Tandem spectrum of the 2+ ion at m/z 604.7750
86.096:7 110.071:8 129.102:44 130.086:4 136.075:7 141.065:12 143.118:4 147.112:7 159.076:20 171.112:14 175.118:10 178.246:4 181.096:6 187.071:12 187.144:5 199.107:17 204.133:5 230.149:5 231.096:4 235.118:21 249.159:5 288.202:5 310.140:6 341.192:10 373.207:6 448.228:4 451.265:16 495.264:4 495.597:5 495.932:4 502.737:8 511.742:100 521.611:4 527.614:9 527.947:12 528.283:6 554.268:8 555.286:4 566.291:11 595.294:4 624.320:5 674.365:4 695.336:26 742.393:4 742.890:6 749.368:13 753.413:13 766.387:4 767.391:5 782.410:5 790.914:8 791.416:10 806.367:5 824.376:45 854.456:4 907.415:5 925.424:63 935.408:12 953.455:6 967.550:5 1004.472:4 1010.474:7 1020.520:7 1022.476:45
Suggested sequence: GEPTEEDYIR (high)
Mods: none; Intensity explained: 57%; Bonds covered: 8 of 9; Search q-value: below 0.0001; Neutral mass: 1207.535 Da
What each peak is: y(1)+ = 175.118, y(2)+ = 288.202, y(3)+ = 451.265, y(4)+ = 566.291, y(5)+ = 695.336, y(6)+ = 824.376, y(7)+ = 925.424, y(8)+ = 1022.476, y(8)++ = 511.742, b(2)+ = 187.071, y(6)-H2O+ = 806.367, y(7)-H2O+ = 907.415, y(8)-H2O+ = 1004.472, y(8)-H2O++ = 502.737, a(2)+ = 159.076, int PT-CO = 171.112, int PT-H2O = 181.096, int PT = 199.107, int TE = 231.096, immonium L/I = 86.096, immonium Y = 136.075
Probably mixed in: TKPHVNIGTIGHVDHGK [z=3] - y(1)+ = 147.112, y(2)+ = 204.133, b(2)+ = 230.149, y(3)+ = 341.192, y(5)+ = 555.286, y(7)+ = 749.368, y(10)+ = 1020.520

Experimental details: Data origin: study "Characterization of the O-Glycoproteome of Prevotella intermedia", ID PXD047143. In terms of species, the sample is from Prevotella intermedia ATCC 25611 = DSM 20706. The peptides come from proteins digested with trypsin. MS instrument: Orbitrap Fusion Lumos.